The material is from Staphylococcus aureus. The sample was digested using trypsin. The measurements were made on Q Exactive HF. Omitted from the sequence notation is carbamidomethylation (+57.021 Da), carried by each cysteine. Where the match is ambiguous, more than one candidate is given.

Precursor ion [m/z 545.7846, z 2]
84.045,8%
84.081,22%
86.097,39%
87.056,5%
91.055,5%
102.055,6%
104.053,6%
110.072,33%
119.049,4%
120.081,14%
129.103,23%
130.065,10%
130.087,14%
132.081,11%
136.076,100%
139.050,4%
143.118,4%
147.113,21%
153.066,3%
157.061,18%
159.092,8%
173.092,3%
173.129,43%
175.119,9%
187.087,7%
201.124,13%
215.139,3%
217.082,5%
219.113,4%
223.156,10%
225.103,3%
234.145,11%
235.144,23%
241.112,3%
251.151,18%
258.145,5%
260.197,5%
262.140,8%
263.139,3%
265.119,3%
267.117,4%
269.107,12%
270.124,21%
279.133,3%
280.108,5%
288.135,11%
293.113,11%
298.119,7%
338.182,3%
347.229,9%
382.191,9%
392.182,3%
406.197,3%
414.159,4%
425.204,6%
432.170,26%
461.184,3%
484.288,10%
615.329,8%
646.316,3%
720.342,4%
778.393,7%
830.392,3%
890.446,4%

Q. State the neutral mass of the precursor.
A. 1089.555 Da, which is the difference m/z − 1.00728 multiplied by 2.

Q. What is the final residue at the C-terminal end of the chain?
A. K, lysine.

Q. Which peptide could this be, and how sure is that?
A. SLGLSEEDLK - very high, 99%

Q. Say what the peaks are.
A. {"a2": 173.129, "immonium L/I": 86.097, "y1-H2O": 129.103, "immonium K-NH3": 84.081, "y1": 147.113, "y1-NH3": 130.087, "b2": 201.124, "immonium E-H2O": 84.045, "immonium E": 102.055, "y2": 260.197, "b3": 258.145, "y8": 890.446, "y6": 720.342}

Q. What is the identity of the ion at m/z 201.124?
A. Peak at m/z 201.124, assigned b2: the first 2 residues (SL), charge 1+.